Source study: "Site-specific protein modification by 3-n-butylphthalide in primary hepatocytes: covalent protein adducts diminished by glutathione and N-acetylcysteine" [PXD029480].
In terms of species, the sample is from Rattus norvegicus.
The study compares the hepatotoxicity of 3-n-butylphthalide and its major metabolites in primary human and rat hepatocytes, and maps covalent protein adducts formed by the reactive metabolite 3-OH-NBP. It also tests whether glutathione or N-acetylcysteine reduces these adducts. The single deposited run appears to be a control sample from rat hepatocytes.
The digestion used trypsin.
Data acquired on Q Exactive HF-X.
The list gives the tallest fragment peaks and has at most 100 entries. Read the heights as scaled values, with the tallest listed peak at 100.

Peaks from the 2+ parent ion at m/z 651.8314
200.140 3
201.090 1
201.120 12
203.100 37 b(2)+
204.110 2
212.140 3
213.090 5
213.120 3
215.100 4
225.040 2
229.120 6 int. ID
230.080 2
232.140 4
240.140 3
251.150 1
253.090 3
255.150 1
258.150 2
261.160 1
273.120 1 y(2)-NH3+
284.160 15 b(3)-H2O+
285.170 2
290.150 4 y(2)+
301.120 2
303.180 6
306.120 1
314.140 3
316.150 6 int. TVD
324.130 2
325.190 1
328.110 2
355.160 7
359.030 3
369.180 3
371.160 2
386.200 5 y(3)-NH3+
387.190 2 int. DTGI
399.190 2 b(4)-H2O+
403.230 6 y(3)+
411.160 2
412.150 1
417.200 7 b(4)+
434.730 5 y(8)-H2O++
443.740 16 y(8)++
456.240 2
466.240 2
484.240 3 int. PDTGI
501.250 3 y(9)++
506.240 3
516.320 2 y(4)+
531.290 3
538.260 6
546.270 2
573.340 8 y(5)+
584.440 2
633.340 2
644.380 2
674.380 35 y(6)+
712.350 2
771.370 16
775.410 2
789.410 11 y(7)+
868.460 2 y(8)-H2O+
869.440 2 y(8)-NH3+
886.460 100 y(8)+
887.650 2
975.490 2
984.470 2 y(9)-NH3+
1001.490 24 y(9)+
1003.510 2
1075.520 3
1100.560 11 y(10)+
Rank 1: TTVDPDTGIIDR (very strong, 99%)
PTMs: none | Chemical formula: C54H91N15O22 | Mass error: +1.5 ppm | From protein: Mitochondrial amidoxime reducing component 2 (Mtarc2, O88994) | Species: Rattus norvegicus | Measured neutral mass: 1301.648 Da | Order not shown by the fragments: D11-R12